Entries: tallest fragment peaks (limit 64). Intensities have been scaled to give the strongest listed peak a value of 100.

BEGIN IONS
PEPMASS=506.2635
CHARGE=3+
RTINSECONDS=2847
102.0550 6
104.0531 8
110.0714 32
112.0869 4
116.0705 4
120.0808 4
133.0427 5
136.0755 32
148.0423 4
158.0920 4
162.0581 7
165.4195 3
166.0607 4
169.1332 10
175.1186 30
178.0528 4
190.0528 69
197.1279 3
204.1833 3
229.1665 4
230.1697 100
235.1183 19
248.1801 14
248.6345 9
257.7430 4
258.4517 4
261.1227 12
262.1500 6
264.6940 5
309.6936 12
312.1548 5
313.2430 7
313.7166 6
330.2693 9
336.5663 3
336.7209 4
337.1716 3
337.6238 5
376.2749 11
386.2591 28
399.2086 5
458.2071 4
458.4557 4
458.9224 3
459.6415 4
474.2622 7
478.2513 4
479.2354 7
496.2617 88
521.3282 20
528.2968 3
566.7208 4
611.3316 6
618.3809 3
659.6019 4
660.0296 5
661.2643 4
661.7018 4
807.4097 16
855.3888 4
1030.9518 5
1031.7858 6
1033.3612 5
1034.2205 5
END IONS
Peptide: (ac)-M(ox)YK(tmt)PVDPHSR
Confidence: 0.99
Formula: C64[13C]4H106N17[15N]O19S | Calculated monoisotopic mass: 1515.7707 Da | Matched intensity: 66% | Cleavages seen: 6 of 9 | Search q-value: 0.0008 | From protein: Double-stranded RNA-binding protein Staufen homolog 1 (Stau1, Q9Z108) | Protein's organism: Mus musculus | Precursor neutral mass: 1515.769 Da | Residues the ladder does not order: Y2-K3, P4-D6
Fragment ions: 104.05 -> imm(M) | 110.07 -> imm(H) | 112.09 -> imm(R-NH3) | 136.08 -> imm(Y) | 158.09 -> y1-NH3 | 162.06 -> a1 | 169.13 -> int. PV-CO | 175.12 -> y1 | 190.05 -> b1 | 197.13 -> int. PV | 230.17 -> tag ion | 235.12 -> int. PH | 248.63 -> y4(2+) | 262.15 -> y2 | 312.15 -> int. PVD | 399.21 -> y3 | 478.25 -> y4-H2O | 479.24 -> y4-NH3 | 496.26 -> y4 | 521.33 -> int. YK(tmt) | 618.38 -> int. YK(tmt)P | 807.41 -> y7

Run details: The sample originates from Mus musculus. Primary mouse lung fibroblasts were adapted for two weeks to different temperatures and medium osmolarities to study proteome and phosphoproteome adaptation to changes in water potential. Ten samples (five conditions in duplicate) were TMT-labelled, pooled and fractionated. Recorded for this sample: material: primary lung fibroblasts; tmt channels: control, hypoosmotic, hyperosmotic, low temperature, high temperature (duplicates) mixed in one run. Proteins were subjected to digestion with trypsin. The fragmentation method was HCD, and the measurements were made on Q Exactive.